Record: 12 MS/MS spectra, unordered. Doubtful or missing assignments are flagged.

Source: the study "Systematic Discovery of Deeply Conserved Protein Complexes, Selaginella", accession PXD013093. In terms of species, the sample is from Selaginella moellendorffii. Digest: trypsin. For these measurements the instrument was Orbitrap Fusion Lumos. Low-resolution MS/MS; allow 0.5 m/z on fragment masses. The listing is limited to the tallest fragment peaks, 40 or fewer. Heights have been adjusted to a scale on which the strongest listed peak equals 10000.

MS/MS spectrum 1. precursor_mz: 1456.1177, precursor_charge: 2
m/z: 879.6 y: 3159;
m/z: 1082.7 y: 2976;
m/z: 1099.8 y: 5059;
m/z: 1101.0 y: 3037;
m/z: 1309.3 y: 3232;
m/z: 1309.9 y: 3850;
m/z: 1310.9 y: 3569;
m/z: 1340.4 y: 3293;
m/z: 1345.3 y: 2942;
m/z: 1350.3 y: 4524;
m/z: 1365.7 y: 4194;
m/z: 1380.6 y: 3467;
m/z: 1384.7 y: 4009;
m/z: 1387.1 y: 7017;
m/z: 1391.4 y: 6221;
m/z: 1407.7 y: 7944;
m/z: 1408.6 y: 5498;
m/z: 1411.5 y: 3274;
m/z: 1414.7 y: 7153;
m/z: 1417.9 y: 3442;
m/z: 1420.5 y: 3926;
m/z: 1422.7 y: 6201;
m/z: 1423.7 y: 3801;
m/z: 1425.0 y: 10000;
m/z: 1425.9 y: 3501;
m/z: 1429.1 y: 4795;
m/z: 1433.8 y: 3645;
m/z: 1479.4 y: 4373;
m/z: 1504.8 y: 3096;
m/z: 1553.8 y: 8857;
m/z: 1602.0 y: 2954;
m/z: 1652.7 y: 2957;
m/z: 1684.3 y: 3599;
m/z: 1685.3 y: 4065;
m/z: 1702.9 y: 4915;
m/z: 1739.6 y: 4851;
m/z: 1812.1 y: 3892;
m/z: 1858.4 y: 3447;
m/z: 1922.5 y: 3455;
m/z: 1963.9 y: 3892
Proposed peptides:
  VIIQEEEEEEEEDGDEEESLIDM(ox)R picked at isotope +1 [tentative]
Explained peaks: 879.6 y7, 1309.9 y11, 1425.0 y12, 1553.8 y13, 1812.1 y15, 1099.8 b9, 1602.0 b13, 1082.7 b9-NH3, 1101.0 b9 isotope, 1310.9 y11 isotope, 1425.9 y12 isotope

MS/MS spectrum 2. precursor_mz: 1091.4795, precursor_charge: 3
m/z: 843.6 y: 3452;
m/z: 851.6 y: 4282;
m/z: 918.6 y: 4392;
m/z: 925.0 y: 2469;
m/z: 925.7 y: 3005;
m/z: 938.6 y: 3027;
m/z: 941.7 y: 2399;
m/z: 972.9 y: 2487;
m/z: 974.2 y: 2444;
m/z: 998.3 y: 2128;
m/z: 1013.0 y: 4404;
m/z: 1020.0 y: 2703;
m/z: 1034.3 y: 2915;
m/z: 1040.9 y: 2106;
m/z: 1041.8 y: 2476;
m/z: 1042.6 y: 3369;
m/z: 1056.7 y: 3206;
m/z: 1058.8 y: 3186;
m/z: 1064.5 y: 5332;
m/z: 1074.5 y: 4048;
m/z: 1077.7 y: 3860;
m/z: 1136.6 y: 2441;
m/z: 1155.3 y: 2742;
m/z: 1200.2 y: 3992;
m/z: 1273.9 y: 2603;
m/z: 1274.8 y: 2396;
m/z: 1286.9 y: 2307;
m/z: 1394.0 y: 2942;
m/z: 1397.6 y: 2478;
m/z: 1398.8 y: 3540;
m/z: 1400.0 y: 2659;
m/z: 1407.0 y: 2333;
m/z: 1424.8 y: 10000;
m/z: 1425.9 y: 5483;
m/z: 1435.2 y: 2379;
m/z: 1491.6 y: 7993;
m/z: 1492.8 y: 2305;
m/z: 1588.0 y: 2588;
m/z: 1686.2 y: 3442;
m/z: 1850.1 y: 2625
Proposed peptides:
  YLGPFSGESPSYLTGEYPGDYGWDTAGLSAD [tentative]
Explained peaks: 1424.8 y14, 851.6 b8, 938.6 b9, 1398.8 b13, 843.6 b16^2+, 925.0 b17^2+, 1491.6 b28^2+, 1425.9 y14 isotope

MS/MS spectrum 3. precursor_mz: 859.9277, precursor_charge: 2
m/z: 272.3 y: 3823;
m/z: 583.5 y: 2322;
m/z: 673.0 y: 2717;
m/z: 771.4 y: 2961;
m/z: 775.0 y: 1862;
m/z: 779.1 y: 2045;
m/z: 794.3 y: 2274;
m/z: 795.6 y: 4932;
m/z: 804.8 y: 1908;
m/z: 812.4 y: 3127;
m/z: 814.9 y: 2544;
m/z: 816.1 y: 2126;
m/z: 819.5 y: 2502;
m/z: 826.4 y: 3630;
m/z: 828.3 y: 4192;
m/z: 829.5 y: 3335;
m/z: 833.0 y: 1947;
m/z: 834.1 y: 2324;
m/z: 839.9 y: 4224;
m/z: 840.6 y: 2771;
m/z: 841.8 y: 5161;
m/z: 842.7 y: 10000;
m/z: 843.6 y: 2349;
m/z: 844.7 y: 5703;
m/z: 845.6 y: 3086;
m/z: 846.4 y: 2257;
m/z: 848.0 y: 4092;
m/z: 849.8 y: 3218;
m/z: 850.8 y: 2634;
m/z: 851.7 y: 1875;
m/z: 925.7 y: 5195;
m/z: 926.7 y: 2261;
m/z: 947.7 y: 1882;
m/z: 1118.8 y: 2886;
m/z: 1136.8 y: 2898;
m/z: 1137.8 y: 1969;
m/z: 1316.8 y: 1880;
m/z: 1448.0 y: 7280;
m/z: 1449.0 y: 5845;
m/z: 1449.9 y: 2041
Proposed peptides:
  PLYLDM(ox)QATSPVDPR [doubtful]
Explained peaks: 272.3 y2, 583.5 y5, 771.4 y7, 842.7 y8, 1136.8 b10, 1448.0 b13, 1118.8 b10-H2O, 843.6 y8 isotope, 1137.8 b10 isotope, 1449.0 b13 isotope

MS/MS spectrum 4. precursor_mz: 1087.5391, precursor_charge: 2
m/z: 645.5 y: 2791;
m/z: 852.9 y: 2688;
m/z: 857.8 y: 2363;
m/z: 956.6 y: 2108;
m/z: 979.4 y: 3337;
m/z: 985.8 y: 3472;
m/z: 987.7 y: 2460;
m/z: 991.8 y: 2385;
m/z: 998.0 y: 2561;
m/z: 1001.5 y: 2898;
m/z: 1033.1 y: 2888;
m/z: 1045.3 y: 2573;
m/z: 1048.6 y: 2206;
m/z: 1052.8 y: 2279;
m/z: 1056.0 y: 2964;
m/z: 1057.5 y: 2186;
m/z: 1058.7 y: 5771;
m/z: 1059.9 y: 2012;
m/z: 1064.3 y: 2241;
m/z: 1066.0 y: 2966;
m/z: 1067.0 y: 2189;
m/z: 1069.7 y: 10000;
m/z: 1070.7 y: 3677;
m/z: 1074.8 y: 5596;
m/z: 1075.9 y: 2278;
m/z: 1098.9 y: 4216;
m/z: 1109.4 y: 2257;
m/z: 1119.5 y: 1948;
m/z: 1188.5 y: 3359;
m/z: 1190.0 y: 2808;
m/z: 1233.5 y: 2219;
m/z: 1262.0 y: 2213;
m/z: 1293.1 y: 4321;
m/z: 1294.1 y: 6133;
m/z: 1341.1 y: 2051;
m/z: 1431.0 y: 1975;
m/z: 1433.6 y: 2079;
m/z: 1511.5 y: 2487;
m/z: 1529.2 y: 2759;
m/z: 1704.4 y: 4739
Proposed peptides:
  QDMVDDEELLQLVELEVR picked at isotope +1 [leaning]
Explained peaks: 645.5 y5, 857.8 y7, 985.8 y8, 1098.9 y9, 1341.1 y11, 1188.5 b10, 1057.5 b9-H2O

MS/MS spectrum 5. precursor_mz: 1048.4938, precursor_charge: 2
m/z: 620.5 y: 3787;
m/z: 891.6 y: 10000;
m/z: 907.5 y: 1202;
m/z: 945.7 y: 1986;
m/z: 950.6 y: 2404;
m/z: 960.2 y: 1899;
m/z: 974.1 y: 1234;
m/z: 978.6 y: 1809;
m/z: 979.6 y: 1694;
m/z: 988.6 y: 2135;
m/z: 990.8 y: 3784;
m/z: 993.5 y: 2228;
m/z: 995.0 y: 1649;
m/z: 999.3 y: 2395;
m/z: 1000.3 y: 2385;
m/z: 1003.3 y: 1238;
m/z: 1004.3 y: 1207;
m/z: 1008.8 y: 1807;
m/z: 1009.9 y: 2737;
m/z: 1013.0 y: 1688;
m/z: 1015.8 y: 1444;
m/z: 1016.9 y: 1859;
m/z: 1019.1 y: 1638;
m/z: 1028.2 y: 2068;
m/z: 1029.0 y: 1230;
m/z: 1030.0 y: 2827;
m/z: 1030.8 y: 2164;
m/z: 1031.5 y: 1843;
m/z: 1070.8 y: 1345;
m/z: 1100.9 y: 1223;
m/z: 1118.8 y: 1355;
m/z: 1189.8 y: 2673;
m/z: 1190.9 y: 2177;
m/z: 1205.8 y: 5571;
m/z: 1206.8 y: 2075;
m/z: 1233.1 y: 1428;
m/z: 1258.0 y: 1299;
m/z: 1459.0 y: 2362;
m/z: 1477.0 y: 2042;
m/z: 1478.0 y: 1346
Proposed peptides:
  M(ox)ISTSEEIAQVGTISAN(deam)GDR [leaning]
Explained peaks: 620.5 y6, 891.6 y9, 990.8 y10, 1118.8 y11, 1189.8 y12, 907.5 b8, 978.6 b9, 1205.8 b11, 1477.0 b14, 1459.0 b14-H2O, 950.6 a9, 1190.9 y12 isotope, 1206.8 b11 isotope, 1478.0 b14 isotope

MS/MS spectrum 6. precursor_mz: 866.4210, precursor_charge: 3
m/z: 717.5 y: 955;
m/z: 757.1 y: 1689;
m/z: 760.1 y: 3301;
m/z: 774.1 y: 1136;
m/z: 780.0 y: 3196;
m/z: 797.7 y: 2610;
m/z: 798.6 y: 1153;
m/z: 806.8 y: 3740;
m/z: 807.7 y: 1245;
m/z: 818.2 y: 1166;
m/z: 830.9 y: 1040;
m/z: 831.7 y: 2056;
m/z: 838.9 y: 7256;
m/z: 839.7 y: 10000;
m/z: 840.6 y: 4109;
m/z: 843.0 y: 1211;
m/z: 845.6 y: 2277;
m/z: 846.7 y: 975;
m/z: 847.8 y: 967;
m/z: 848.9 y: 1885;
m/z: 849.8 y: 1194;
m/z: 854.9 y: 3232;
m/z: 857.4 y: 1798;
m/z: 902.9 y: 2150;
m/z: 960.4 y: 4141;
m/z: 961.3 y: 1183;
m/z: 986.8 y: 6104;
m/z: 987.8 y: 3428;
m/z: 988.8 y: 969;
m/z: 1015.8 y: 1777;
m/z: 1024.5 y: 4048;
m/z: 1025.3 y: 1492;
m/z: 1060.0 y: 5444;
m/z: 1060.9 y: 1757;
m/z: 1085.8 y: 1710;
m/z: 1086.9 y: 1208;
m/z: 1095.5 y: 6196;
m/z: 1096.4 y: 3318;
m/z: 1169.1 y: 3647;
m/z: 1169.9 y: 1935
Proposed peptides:
  AW(kyn)M(ox)AAQDQPHENLVFPEEVLPR [tentative]
Explained peaks: 839.7 y7, 986.8 y8, 1085.8 y9, 838.9 y14^2+, 902.9 y15^2+, 960.4 y16^2+, 1024.5 y17^2+, 1060.0 y18^2+, 1095.5 y19^2+, 757.1 b13^2+, 806.8 b14^2+, 797.7 b14-H2O^2+, 840.6 y7 isotope, 987.8 y8 isotope, 1086.9 y9 isotope

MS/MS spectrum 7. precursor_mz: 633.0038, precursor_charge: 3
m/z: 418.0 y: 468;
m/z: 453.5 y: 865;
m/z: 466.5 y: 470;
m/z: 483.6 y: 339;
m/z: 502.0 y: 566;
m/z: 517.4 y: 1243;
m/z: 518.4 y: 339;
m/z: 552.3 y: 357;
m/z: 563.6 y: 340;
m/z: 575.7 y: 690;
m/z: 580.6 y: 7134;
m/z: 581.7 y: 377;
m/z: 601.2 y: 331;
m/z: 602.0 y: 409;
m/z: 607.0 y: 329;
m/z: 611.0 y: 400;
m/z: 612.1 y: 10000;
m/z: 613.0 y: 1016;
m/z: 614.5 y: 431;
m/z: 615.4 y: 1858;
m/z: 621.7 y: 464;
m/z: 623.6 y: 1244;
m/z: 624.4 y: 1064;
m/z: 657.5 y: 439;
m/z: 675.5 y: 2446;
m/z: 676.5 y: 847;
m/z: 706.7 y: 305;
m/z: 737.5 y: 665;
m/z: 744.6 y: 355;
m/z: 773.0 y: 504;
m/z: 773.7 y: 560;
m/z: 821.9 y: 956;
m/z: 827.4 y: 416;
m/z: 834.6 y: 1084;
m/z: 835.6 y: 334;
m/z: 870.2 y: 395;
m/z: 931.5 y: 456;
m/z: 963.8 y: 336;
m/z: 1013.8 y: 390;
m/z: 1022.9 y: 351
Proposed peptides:
  SAPPPPQPPPPPPPPSSPR [fairly confident]
Modified residues: none
Protein: dihydrolipoyllysine-residue succinyltransferase (SELMODRAFT_227707, D8R820)
Explained peaks: 737.5 y7, 834.6 y8, 931.5 y9, 466.5 y9^2+, 563.6 y11^2+, 612.1 y12^2+, 773.0 y15^2+, 821.9 y16^2+, 870.2 y17^2+, 675.5 b7, 580.6 b12^2+, 657.5 b7-H2O, 676.5 b7 isotope, 835.6 y8 isotope

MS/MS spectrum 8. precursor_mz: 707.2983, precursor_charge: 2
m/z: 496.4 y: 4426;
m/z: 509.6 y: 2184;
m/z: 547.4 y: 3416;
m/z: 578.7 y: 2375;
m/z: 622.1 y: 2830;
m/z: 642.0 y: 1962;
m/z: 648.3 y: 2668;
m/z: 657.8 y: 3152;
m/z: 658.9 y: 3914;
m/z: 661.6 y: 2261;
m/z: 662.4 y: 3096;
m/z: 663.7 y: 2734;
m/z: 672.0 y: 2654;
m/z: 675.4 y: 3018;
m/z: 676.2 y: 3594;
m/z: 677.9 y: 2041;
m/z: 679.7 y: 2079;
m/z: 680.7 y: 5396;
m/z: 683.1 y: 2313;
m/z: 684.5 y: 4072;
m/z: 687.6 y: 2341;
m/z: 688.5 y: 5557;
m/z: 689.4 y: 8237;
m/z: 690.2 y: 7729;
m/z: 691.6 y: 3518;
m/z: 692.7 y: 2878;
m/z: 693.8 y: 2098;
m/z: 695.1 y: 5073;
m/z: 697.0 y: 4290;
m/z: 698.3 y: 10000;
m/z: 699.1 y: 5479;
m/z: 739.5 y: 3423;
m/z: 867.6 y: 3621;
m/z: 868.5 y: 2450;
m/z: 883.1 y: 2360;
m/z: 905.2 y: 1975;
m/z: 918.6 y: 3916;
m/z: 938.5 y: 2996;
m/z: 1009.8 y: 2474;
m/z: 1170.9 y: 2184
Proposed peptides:
  AWM(ox)AAQDQPHEN [confident]
Modified residues: oxidation on M3
Protein: Photosystem II D2 protein (psbD, C7B2K2)
Explained peaks: 496.4 y4, 739.5 y6, 867.6 y7, 938.5 y8, 672.0 y11^2+, 547.4 b5, 675.4 b6, 918.6 b8, 698.3 prec-H2O^2+, 868.5 y7 isotope

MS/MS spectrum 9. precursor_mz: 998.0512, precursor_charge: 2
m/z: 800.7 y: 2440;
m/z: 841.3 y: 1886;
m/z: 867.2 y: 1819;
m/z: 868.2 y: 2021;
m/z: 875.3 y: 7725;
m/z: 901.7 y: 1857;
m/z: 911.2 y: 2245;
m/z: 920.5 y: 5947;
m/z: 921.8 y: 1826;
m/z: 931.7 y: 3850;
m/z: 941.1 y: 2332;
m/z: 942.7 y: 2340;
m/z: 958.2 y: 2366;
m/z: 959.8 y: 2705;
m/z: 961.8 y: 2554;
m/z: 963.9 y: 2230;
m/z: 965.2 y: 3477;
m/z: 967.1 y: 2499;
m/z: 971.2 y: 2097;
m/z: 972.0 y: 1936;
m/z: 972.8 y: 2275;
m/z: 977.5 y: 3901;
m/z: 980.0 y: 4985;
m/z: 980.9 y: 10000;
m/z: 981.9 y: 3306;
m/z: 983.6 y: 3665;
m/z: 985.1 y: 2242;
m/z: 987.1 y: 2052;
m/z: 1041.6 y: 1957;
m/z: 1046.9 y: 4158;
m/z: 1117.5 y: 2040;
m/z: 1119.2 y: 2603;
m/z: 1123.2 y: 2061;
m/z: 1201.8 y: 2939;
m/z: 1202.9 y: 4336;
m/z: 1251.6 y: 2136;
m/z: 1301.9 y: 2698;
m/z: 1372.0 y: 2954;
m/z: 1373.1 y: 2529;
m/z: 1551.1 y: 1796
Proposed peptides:
  GVPVATVAVDNATN(deam)GGLLAVR [doubtful]
Explained peaks: 800.7 y8, 901.7 y9, 972.8 y10, 1201.8 y12, 1372.0 y14, 1373.1 y14 isotope

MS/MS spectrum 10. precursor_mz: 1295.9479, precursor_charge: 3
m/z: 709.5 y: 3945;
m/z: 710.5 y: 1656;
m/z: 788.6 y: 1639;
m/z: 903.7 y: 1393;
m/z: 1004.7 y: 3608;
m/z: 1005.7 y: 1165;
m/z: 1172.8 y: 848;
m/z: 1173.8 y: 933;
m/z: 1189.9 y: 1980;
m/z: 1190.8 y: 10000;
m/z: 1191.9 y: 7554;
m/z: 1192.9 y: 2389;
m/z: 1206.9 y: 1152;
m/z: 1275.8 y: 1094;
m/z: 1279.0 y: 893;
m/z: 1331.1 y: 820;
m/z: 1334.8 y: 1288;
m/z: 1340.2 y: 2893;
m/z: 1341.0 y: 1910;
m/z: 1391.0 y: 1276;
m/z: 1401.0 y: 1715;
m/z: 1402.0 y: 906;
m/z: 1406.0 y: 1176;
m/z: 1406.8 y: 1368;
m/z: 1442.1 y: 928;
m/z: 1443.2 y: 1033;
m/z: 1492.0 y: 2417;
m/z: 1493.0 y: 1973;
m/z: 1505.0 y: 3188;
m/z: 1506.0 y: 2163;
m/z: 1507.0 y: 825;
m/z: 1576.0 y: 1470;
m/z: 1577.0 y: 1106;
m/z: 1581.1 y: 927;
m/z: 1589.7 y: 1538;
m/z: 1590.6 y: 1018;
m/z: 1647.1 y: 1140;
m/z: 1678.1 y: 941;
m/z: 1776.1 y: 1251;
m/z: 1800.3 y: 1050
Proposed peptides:
  M(ox)T(-h2o)PQPGVPAEEAGAAVAAESSTGTWTTVWTDGLTNLDR [doubtful]
Explained peaks: 903.7 y8, 1004.7 y9, 1190.8 y10, 1391.0 y12, 1492.0 y13, 1678.1 y14, 1589.7 y31^2+, 709.5 b7, 1206.9 b12, 1334.8 b14, 1406.0 b15, 1505.0 b16, 1576.0 b17, 1647.1 b18, 1776.1 b19, 1442.1 b29^2+, 1172.8 y10-H2O, 1173.8 y10-NH3, 788.6 y7 or b8-H2O, 710.5 b7 isotope, 1005.7 y9 isotope, 1493.0 y13 isotope, 1506.0 b16 isotope, 1577.0 b17 isotope

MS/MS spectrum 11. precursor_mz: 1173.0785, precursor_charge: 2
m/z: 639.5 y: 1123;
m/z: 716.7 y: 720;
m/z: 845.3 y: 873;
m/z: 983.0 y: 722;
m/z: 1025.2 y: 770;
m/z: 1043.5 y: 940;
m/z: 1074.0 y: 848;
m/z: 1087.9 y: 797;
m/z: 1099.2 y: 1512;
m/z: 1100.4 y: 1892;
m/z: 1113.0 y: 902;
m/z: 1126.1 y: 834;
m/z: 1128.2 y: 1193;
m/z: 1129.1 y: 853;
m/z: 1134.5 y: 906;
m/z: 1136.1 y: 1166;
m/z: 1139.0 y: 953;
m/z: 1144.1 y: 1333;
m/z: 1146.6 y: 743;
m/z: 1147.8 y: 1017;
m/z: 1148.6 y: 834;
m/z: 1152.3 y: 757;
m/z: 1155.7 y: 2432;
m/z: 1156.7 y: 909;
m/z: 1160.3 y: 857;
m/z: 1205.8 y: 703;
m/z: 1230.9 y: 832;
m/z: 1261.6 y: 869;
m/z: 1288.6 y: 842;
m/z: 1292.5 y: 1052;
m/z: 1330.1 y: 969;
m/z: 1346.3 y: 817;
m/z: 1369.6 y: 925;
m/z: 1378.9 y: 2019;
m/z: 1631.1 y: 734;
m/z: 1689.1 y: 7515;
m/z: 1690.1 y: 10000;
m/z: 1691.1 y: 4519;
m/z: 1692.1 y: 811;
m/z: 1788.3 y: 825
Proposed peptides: no peptide assigned

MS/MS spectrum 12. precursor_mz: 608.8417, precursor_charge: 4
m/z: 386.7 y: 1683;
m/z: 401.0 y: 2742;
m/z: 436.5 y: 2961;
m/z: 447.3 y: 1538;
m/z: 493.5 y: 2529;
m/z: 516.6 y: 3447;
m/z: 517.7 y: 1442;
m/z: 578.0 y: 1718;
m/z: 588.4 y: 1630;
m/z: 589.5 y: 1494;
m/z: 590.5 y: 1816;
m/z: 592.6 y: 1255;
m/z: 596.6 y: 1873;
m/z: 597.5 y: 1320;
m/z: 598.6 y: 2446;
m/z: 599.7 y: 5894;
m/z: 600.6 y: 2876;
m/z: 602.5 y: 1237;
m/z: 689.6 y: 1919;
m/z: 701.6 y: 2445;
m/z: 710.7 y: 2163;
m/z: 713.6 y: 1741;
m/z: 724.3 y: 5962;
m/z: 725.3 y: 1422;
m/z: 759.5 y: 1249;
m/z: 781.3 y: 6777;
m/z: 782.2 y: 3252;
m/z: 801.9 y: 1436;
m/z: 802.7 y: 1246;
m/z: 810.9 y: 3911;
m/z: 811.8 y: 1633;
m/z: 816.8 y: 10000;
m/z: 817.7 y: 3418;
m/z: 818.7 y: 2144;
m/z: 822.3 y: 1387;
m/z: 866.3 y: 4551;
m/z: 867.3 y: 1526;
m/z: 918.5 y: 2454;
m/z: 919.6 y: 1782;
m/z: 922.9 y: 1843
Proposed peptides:
  HIHLSLVAN(deam)PSHLEAVDPVVVGK [tentative]
  HIHLSLVANPSHLEAVDPVVVGK picked at isotope +1 [doubtful]
Explained peaks for the first candidate: 598.6 y6, 713.6 y7, 724.3 y14^2+, 781.3 y15^2+, 816.8 y16^2+, 866.3 y17^2+, 588.4 b5, 701.6 b6, 401.0 b7^2+, 436.5 b8^2+, 810.9 b15^2+